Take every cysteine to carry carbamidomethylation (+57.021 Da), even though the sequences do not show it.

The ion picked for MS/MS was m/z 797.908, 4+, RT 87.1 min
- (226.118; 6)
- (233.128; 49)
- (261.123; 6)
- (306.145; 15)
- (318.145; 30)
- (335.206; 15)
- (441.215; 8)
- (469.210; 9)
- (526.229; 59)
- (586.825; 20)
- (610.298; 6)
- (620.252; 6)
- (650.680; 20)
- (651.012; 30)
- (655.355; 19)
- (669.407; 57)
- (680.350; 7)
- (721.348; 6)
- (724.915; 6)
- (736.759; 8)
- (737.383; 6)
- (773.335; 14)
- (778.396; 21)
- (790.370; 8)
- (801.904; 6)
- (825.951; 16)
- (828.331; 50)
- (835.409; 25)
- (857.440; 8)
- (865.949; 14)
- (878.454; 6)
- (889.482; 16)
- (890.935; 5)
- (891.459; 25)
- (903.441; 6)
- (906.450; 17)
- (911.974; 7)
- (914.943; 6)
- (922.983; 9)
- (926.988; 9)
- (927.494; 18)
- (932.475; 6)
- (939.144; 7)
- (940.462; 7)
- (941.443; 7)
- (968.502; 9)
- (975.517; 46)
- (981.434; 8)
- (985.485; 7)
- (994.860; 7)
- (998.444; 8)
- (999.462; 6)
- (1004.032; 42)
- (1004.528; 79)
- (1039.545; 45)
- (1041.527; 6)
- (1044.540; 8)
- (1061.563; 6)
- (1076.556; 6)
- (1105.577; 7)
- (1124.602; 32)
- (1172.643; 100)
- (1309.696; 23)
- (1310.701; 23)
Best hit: (pyro)-QPPYGMNGLGLAGPAMDLLHPSVGYPATPRK
Probability correct: 99%
Modified residues: cyclisation to pyroglutamate on the N-terminus
Formula: C144H222N38O40S2
Calculated mass: 3187.5947 Da
Matched intensity: 73%
Bonds covered: 15 of 30
Species: Homo sapiens
What each peak is:
- (226.118; 6) [int. AGP]
- (233.128; 49) [int. PY-CO]
- (261.123; 6) [int. PY]
- (306.145; 15) [b3]
- (318.145; 30) [int. PYG]
- (335.206; 15) [y6²⁺]
- (441.215; 8) [a4]
- (469.210; 9) [b4]
- (526.229; 59) [b5]
- (586.825; 20) [y11²⁺]
- (610.298; 6) [?]
- (620.252; 6) [int. PYGMNG]
- (650.680; 20) [y18³⁺]
- (651.012; 30) [y18³⁺ 13C]
- (655.355; 19) [y12²⁺]
- (669.407; 57) [y6]
- (680.350; 7) [?]
- (721.348; 6) [?]
- (724.915; 6) [?]
- (736.759; 8) [?]
- (737.383; 6) [?]
- (773.335; 14) [?]
- (778.396; 21) [?]
- (790.370; 8) [?]
- (801.904; 6) [?]
- (825.951; 16) [y15²⁺]
- (828.331; 50) [b8]
- (835.409; 25) [?]
- (857.440; 8) [?]
- (865.949; 14) [?]
- (878.454; 6) [?]
- (889.482; 16) [y8]
- (890.935; 5) [?]
- (891.459; 25) [?]
- (903.441; 6) [?]
- (906.450; 17) [?]
- (911.974; 7) [?]
- (914.943; 6) [?]
- (922.983; 9) [?]
- (926.988; 9) [y17²⁺]
- (927.494; 18) [y17²⁺ 13C]
- (932.475; 6) [?]
- (939.144; 7) [?]
- (940.462; 7) [?]
- (941.443; 7) [?]
- (968.502; 9) [?]
- (975.517; 46) [y18²⁺]
- (981.434; 8) [?]
- (985.485; 7) [?]
- (994.860; 7) [?]
- (998.444; 8) [b10]
- (999.462; 6) [?]
- (1004.032; 42) [y19²⁺]
- (1004.528; 79) [y19²⁺ 13C]
- (1039.545; 45) [y20²⁺]
- (1041.527; 6) [?]
- (1044.540; 8) [?]
- (1061.563; 6) [?]
- (1076.556; 6) [?]
- (1105.577; 7) [?]
- (1124.602; 32) [y22²⁺]
- (1172.643; 100) [y11]
- (1309.696; 23) [y12]
- (1310.701; 23) [y12 13C]

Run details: Material from Homo sapiens was analysed. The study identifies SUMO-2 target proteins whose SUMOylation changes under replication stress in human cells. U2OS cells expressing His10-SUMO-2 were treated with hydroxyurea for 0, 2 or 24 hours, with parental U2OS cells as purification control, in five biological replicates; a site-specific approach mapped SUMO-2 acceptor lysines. Sample details: strain: U2OS; treatment: hydroxyurea; time: 24 h; extract: His10-SUMO-2 conjugate purification (denaturing). Proteins were digested with trypsin. Frag. method: HCD.